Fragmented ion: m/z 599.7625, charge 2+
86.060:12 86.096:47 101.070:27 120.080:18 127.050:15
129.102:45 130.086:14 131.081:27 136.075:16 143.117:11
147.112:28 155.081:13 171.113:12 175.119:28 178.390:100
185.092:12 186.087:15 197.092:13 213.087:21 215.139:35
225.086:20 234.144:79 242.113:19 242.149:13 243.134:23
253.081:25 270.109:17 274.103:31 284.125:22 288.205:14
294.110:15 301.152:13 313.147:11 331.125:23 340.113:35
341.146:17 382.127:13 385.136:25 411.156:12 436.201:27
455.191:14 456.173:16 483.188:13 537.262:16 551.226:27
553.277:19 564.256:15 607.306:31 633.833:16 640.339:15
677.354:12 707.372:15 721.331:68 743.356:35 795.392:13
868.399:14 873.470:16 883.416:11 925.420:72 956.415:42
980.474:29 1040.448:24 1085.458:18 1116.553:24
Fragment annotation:
imm L/I	86.096
imm F	120.080
a1	131.081
y1	175.119
b2	274.103
b3	331.125
y3	436.201
y4	551.226
y6	721.331
y7	868.399
y8	925.420
y9	1040.448
Candidates, best first: {"(cam)-TDGFGIDTC(cam)R": "85%"}
Theoretical neutral mass: 1197.5084 Da | Mass error: +1.7 ppm | Matched intensity: 26% | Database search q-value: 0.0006 | Organism: Homo sapiens | Measured neutral mass: 1197.510 Da

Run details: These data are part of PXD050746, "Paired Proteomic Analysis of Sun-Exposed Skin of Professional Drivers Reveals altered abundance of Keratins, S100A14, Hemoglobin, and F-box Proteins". In terms of species, the sample is from Homo sapiens. Conditions of this sample: material: facial skin (microdermabrasion sample). The digest was prepared with trypsin. Instrument = Orbitrap Fusion Lumos; fragmentation = HCD.